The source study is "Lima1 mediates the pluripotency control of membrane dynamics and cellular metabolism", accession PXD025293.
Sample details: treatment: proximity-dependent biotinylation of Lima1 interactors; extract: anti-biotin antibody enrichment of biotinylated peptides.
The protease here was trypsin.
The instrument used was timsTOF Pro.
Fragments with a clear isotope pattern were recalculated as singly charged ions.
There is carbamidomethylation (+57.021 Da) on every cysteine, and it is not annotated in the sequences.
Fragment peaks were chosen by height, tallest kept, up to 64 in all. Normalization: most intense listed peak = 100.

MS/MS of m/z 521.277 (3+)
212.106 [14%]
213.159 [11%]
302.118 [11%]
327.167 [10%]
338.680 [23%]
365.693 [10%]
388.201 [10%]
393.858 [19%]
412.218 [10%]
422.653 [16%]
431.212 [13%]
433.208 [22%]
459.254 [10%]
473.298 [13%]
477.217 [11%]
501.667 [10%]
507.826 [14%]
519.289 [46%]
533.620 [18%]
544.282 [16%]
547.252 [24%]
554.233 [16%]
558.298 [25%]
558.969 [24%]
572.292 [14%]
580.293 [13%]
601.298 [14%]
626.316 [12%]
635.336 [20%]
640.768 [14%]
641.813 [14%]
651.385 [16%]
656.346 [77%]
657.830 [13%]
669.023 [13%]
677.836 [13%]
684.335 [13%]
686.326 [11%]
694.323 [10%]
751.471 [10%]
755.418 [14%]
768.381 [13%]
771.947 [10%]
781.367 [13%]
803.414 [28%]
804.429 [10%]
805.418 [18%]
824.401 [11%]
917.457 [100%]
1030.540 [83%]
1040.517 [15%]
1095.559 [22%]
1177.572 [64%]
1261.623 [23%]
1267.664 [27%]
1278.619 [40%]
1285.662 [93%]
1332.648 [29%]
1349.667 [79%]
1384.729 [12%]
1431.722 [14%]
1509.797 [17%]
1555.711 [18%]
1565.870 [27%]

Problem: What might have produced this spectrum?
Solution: LVATM[Oxidation]LNFHGVSTR 99%

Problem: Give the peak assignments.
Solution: {"519.289": "y5", "656.346": "y6", "803.414": "y7", "917.457": "y8", "1030.540": "y9", "1177.572": "y10", "1278.619": "y11", "1349.667": "y12", "213.159": "b2", "1285.662": "y12-CH4SO", "1384.729": "y13-CH4SO", "433.208": "int. ATM[Oxidation]L"}

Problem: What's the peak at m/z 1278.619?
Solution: mz=1278.619; ion=y11; description=the last 11 residues (TMLNFHGVSTR), charge 1+

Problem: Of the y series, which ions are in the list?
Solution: y5, y6, y7, y8, y9, y10, y11 and y12.

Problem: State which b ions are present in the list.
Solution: b2.

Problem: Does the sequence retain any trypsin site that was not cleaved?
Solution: There are none.